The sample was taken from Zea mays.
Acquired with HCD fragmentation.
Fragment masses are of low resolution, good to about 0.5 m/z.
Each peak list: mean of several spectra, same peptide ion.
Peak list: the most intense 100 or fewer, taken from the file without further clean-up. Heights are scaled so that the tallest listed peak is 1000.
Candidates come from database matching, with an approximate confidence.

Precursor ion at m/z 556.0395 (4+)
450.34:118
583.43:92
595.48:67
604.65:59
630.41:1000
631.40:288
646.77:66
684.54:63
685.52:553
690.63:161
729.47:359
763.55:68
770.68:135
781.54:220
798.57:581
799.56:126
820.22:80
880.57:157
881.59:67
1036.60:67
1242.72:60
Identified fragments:
| m/z | ion |
|---|---|
| 583.43 | b6 |
| 630.41 | y6 |
| 631.40 | y6+i |
| 690.63 | b14²⁺ |
| 729.47 | y7 |
| 763.55 | b8-H2O |
| 770.68 | y15²⁺ |
| 781.54 | b8 |
| 820.22 | y16²⁺ |
| 880.57 | b9 or b18²⁺ |
| 1036.60 | y10 |
| 1242.72 | b13 |
Interpretation: SGSLTHVVVYAAGHLVPADN[+0.9840]GR (90%)
Modified residues: deamidation on N20; Order taken from the database: S1-H6, V9-A12, P17-R22